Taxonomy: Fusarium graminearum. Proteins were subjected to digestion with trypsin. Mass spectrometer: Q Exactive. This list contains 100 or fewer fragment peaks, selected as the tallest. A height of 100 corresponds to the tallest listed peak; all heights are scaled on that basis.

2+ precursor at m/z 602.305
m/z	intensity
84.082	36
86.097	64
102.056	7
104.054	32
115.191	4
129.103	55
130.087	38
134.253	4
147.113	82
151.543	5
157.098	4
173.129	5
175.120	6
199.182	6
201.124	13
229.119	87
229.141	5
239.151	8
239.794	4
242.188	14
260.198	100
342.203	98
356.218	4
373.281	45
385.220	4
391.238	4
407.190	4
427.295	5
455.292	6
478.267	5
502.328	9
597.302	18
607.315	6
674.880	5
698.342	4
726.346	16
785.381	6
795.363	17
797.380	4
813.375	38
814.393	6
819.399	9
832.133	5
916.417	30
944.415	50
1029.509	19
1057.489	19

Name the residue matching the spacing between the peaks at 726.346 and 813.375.
A gap of 87.029 fits serine (S), residue mass 87.032.

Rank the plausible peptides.
1) VREPDESMLK: 99%

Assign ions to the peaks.
immonium K-17 (84.08) | immonium L/I (86.10) | immonium E (102.06) | immonium M (104.05) | y(1)-18 (129.10) | y(1)-17 (130.09) | y(1) (147.11) | b(2)-17 (239.15) | y(2)-18 (242.19) | y(2) (260.20) | b(3) (385.22) | y(3) (391.24) | b(7)^2 (407.19) | y(4) (478.27) | b(5) (597.30) | y(5) (607.32) | b(6) (726.35) | a(7) (785.38) | b(7)-18 (795.36) | b(7) (813.38) | y(7) (819.40) | a(8) (916.42) | b(8) (944.42) | a(9) (1029.51) | b(9) (1057.49)

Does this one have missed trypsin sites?
Total missed: 1 (after R2).